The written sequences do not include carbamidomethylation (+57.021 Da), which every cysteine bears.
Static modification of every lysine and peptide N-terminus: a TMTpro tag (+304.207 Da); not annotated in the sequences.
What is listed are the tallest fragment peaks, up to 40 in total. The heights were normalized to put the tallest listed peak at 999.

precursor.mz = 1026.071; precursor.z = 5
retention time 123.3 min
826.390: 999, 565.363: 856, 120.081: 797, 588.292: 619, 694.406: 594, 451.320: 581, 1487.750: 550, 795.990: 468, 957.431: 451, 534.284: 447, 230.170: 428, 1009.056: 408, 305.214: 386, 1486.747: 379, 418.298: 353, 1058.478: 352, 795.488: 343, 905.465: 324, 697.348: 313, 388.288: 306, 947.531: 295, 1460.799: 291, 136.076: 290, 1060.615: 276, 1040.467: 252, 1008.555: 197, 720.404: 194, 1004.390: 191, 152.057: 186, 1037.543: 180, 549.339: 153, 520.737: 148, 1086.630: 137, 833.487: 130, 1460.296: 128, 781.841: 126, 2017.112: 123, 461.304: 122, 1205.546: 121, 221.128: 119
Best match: NDYEMTFNNETSVMPCEDDHHLPTVQFDFTGIDDLENK (strong)
Elemental formula: C209[13C]14H331N51[15N]4O77S3; Protein match: Replication protein A 70 kDa DNA-binding subunit (RPA1, P27694); Precursor neutral mass: 5125.319 Da
Identified fragments:
m/z 451.320: y1
m/z 565.363: y2
m/z 694.406: y3
m/z 1037.543: y6
m/z 534.284: b2
m/z 697.348: b3
m/z 826.390: b4
m/z 957.431: b5
m/z 1058.478: b6
m/z 1205.546: b7
m/z 1040.467: b6-H2O
m/z 120.081: imm(F)
m/z 136.076: imm(Y)
m/z 305.214: whole tag

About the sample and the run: Sample source (organism): Homo sapiens. Peptides were generated by digestion with trypsin. Instrument: Orbitrap Exploris 480; fragmentation: HCD.